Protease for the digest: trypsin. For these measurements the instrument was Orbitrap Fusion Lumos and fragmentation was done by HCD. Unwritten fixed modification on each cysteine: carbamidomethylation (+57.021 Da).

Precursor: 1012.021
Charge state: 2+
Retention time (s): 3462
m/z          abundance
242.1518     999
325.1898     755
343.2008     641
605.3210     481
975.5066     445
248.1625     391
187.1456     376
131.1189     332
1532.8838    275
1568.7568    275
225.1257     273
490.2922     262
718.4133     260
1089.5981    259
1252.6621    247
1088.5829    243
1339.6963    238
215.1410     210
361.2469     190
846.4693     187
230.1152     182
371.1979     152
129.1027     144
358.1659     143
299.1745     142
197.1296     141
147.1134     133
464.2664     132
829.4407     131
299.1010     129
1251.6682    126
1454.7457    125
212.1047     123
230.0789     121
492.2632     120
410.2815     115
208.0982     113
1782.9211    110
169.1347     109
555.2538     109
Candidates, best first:
* IQTINDSYIEQIDEITK [0.99]
Order not shown by the fragments: I1-Q2, I4-S7
Ion assignments:
y1: 147.1134
y2: 248.1625
y3: 361.2469
y4: 490.2922
y5: 605.3210
y6: 718.4133
y7: 846.4693
y8: 975.5066
y9: 1088.5829
y10: 1251.6682
b2: 242.1518
b3: 343.2008
y1-H2O: 129.1027
y7-NH3: 829.4407
b2-NH3: 225.1257
b3-H2O: 325.1898
internal TI-CO: 187.1456
internal TI-H2O: 197.1296
internal QT-H2O: 212.1047
internal TI: 215.1410
internal ND: 230.0789
internal QT: 230.1152
internal IDE: 358.1659
internal IEQ: 371.1979